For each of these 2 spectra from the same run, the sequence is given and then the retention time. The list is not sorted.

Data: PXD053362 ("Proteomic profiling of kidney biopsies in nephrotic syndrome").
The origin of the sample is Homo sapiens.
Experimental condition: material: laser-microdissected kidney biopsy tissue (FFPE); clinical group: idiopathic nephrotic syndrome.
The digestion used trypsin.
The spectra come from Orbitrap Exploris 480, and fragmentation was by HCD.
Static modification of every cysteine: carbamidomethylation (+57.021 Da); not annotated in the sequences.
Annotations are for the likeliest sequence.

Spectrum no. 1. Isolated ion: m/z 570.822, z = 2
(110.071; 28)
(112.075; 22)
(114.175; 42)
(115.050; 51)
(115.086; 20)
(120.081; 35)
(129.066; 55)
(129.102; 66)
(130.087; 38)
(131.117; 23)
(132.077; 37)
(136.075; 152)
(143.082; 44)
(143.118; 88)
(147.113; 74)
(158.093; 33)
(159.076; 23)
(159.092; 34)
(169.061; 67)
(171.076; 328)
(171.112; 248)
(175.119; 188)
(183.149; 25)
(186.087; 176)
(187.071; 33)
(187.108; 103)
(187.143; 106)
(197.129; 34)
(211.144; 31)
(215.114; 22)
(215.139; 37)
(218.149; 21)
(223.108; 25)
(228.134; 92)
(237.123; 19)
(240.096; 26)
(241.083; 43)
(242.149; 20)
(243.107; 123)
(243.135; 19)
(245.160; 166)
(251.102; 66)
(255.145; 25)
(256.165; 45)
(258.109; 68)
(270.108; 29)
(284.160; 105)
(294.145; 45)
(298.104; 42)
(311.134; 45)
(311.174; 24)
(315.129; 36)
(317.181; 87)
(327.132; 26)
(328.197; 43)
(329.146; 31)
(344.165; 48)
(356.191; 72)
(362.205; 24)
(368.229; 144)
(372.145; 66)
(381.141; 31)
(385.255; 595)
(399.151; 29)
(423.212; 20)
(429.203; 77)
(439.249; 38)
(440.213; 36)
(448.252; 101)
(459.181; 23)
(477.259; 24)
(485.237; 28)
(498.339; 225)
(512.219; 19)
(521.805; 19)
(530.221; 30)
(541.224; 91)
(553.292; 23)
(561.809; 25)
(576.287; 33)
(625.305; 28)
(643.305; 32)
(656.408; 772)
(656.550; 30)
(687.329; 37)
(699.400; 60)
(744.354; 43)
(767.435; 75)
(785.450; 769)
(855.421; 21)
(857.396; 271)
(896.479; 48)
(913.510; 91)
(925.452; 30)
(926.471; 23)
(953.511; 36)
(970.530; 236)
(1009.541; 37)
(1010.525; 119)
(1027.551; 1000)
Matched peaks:
* 115.050 = internal GG
* 143.118 = a2
* 158.093 = y1-NH3
* 159.076 = internal SA
* 171.112 = b2
* 175.119 = y1
* 183.149 = internal LP-CO
* 186.087 = internal GQ
* 211.144 = internal LP
* 228.134 = b3
* 240.096 = internal QE-H2O
* 243.107 = internal GGQ
* 258.109 = internal QE
* 315.129 = internal GQE
* 328.197 = a4
* 356.191 = b4
* 368.229 = y3-NH3
* 385.255 = y3
* 448.252 = y8-H2O++
* 477.259 = y9-NH3++
* 485.237 = b5
* 498.339 = y4
* 643.305 = b7
* 656.408 = y6
* 767.435 = y7-H2O
* 785.450 = y7
* 896.479 = y8-NH3
* 913.510 = y8
* 953.511 = y9-NH3
* 970.530 = y9
* 1009.541 = y10-H2O
* 1010.525 = y10-NH3
* 1027.551 = y10
ID: IGGQESALPLR, very high
RT: 43.5 min

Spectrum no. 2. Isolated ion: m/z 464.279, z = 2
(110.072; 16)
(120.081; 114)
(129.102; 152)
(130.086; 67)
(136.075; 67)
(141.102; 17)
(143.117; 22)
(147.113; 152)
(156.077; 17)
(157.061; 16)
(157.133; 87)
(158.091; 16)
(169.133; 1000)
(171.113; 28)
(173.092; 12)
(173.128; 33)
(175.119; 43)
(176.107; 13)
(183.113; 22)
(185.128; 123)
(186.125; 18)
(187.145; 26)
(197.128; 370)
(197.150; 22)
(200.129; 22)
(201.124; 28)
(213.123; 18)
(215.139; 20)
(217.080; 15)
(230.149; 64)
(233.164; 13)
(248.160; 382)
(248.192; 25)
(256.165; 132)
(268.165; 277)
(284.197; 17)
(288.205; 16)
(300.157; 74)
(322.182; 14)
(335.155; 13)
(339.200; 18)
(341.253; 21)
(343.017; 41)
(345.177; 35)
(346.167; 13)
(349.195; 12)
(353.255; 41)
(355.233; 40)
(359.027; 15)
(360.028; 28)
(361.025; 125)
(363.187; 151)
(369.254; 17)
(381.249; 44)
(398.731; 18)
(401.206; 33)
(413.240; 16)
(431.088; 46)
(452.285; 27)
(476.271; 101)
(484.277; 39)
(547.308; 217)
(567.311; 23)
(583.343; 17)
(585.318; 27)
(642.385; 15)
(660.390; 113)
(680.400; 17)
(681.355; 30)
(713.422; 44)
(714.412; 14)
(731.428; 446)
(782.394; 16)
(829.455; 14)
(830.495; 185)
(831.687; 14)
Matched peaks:
* 129.102 = y1-H2O
* 130.086 = y1-NH3
* 143.117 = internal VA-CO
* 147.113 = y1
* 157.133 = internal AI-CO
* 169.133 = a2
* 171.113 = internal VA
* 185.128 = internal AI
* 197.128 = b2
* 217.080 = internal DT
* 230.149 = y2-H2O
* 248.160 = y2
* 256.165 = internal AIA
* 268.165 = b3
* 284.197 = internal VAI
* 300.157 = internal ALD
* 322.182 = y6-NH3++
* 345.177 = y3-H2O
* 353.255 = a4
* 355.233 = internal VAIA
* 363.187 = y3
* 381.249 = b4
* 413.240 = internal IALD
* 452.285 = b5
* 476.271 = y4
* 547.308 = y5
* 642.385 = y6-H2O
* 660.390 = y6
* 680.400 = b7
* 713.422 = y7-H2O
* 731.428 = y7
* 830.495 = y8
ID: PVAIALDTK, very high
RT: 41.2 min